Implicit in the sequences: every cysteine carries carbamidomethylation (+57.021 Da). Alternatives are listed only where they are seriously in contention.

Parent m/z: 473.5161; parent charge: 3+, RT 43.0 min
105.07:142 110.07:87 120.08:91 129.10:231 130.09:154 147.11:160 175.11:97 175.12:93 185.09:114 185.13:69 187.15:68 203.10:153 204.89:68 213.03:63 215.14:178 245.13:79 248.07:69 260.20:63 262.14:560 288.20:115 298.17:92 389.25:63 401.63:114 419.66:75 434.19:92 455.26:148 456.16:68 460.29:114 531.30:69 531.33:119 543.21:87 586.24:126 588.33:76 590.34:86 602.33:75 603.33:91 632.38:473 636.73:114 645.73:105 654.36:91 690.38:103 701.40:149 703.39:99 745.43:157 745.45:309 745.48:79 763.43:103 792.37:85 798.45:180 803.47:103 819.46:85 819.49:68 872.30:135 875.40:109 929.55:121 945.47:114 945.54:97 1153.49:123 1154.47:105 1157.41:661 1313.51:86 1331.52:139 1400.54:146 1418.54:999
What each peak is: 147.11 [y1 +K], 262.14 [y2 +D], 434.19 [y4 +GD], 586.24 [y11^2], 1331.52 [y12 +C], 248.07 [b2 +SC], 872.30 [b8], 1157.41 [b11 +LGD], 129.10 [y1-H2O], 130.09 [y1-NH3], 1153.49 [y11-H2O], 1154.47 [y11-NH3], 1313.51 [y12-H2O]
Proposed peptides:
* SCDASLAELGDDK and a calcium ion in place of two protons (+37.947 Da), position not fixed by the fragments [40%]
Neutral mass: 1417.526 Da

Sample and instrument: The study covers Pan troglodytes and Pongo pygmaeus. Recorded for this sample: material: sperm cells. Proteins were proteolysed with trypsin. Mass spectrometer: Orbitrap Fusion.